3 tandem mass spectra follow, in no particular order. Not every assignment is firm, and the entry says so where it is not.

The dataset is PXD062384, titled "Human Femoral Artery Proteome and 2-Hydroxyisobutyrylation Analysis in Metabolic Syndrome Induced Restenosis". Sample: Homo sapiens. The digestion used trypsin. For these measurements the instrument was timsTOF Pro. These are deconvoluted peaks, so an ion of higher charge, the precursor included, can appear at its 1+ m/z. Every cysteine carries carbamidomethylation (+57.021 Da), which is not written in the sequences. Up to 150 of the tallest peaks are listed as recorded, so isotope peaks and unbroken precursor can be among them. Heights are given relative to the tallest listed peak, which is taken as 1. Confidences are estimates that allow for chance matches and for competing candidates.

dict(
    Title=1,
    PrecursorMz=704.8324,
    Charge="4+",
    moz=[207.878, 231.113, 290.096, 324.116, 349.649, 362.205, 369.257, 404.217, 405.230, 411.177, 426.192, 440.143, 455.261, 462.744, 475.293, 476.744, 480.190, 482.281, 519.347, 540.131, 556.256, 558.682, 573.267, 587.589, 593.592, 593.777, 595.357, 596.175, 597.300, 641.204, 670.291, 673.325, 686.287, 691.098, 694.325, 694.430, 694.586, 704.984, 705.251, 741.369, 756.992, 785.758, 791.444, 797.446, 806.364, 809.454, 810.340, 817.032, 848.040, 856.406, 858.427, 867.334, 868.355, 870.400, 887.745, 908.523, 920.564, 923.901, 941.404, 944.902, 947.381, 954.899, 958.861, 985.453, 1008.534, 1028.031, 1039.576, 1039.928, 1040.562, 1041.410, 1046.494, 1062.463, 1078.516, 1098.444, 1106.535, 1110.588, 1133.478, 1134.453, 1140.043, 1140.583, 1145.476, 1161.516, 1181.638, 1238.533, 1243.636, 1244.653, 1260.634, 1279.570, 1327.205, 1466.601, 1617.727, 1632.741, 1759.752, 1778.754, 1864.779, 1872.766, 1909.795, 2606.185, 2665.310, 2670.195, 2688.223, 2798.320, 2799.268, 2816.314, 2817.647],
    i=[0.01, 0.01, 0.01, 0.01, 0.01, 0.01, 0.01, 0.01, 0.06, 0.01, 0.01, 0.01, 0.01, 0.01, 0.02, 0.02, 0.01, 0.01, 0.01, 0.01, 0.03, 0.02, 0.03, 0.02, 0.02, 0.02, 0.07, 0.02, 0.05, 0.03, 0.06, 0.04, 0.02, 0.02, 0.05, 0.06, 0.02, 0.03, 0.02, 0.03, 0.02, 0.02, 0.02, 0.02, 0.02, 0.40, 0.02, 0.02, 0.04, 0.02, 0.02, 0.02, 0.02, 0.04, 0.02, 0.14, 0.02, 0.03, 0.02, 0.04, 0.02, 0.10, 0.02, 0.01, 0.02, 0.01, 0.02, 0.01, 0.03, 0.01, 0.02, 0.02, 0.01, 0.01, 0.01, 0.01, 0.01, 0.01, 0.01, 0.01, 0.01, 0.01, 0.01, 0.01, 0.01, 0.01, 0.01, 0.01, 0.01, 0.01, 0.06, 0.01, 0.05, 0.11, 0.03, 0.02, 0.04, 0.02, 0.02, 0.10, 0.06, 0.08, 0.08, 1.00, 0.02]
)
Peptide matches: {"LVRPEVDVMCTAFHDNEETFLKK and a calcium ion in place of two protons (+37.947 Da), position not fixed by the fragments": "90%"}
Observed mass: 2815.300 Da
Peaks accounted for:
precursor 2816.314
b7 809.454
b8 908.523
y15++ 954.899
b22 2670.195
b5 595.357
b6 694.430
y13 1617.727
b7++ 405.230
y14-H2O 1759.752
b21+++ 848.040
b20+++ 810.340
y8 1046.494
b9 1039.576
b7-H2O 791.444
internal TFL 362.205
b3 369.257
internal CTAF 480.190
y9 1161.516

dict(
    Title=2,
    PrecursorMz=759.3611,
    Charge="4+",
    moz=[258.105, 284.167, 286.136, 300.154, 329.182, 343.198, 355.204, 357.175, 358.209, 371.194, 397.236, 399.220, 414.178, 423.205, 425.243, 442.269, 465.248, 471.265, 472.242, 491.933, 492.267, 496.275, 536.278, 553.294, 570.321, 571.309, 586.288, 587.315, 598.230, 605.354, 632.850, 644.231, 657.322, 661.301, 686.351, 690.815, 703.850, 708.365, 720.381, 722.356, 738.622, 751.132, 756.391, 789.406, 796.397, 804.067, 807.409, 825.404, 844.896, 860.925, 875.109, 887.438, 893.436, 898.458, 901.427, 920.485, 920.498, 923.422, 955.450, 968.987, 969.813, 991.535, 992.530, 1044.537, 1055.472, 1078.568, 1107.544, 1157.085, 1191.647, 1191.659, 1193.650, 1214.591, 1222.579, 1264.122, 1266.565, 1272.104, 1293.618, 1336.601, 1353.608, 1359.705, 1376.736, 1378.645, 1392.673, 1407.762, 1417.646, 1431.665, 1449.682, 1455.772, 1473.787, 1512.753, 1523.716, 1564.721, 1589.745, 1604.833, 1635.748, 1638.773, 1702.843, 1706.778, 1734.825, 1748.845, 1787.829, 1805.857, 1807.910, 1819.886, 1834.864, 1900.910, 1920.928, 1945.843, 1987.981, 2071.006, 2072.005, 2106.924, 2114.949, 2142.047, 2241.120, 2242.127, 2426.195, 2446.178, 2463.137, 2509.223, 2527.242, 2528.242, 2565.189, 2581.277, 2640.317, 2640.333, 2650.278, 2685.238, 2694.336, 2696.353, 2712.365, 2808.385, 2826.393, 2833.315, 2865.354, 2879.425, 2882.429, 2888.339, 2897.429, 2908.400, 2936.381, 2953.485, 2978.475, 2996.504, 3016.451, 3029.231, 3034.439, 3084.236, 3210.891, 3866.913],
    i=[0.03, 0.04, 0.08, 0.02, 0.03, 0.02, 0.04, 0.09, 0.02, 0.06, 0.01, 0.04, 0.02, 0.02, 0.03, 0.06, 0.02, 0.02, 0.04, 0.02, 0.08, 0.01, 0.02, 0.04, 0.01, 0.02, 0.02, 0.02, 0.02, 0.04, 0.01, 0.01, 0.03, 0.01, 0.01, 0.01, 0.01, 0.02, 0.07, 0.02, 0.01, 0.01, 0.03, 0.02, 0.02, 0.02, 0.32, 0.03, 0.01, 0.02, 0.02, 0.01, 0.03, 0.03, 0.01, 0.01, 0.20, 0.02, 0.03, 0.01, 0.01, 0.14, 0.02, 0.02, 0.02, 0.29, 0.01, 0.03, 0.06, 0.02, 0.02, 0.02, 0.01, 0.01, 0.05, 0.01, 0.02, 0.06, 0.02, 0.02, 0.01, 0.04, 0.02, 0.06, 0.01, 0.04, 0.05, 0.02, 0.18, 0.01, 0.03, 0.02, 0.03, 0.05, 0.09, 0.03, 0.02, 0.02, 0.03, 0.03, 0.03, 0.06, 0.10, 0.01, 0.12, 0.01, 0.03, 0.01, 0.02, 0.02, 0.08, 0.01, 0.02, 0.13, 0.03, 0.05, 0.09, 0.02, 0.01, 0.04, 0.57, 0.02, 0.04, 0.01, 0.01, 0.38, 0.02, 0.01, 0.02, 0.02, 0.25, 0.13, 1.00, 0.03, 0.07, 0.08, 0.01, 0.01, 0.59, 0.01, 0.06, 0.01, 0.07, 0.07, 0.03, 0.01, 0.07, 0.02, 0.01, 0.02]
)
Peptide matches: no reliable match
Observed mass: 3033.415 Da

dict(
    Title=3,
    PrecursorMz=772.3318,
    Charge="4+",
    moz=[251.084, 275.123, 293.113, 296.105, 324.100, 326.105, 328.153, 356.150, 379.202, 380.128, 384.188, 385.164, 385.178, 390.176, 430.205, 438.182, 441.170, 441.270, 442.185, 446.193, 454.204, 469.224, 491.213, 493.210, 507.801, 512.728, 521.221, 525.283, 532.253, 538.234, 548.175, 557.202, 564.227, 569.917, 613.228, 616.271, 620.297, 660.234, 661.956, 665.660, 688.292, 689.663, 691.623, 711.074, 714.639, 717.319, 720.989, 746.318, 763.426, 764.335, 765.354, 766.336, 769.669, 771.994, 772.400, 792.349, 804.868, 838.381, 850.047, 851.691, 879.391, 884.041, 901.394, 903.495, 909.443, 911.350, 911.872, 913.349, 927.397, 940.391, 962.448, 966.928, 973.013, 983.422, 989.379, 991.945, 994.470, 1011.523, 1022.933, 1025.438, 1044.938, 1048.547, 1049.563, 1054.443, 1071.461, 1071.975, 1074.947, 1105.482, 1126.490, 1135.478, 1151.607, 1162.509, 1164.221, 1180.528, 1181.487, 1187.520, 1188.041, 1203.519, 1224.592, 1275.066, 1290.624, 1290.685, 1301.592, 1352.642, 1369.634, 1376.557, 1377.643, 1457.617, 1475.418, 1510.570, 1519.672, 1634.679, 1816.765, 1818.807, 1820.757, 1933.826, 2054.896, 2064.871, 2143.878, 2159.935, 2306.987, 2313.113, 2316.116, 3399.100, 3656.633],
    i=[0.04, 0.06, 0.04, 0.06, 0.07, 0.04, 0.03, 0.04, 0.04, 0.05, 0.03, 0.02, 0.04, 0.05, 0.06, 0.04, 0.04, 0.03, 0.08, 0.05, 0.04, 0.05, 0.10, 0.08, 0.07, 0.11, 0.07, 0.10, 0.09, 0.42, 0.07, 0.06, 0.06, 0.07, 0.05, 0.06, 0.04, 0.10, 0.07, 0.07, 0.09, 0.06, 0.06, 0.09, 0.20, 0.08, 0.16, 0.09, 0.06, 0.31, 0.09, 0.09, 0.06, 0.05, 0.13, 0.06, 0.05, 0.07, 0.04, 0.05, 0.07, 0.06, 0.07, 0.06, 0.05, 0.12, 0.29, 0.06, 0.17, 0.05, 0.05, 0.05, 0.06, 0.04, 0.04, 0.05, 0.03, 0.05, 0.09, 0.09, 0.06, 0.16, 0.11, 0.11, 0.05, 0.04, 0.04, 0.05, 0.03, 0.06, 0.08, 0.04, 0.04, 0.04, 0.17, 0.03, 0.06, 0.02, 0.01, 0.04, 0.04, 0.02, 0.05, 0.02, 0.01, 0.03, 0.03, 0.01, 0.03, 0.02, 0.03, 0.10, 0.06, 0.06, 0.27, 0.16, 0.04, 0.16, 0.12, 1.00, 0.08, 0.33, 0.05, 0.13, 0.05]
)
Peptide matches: {"YCLTPEYPELGEPAHN[Deamidated]HHAHN[Deamidated]YYNSA": "40%", "YCLTPEYPELGEPAHN[Deamidated]HHAHNYYN[Deamidated]SA": "40%"}
Positional isomers that this scan does not fully resolve.
Observed mass: 3085.298 Da
Peaks accounted for, assuming the first:
y19 2159.935
b4 538.234
b6 764.335
y16 1820.757
b7 927.397
y17 1933.826
internal TPEY 491.213
y14 1634.679
b6-H2O 746.318
y18-H2O++ 1022.933
y18+++ 688.292
b15++ 879.391
b2 324.100
b9-H2O 1135.478
y23+++ 884.041
a2 296.105
y19-H2O++ 1071.461
y8 940.391
y22++ 1275.066
internal TPE 328.153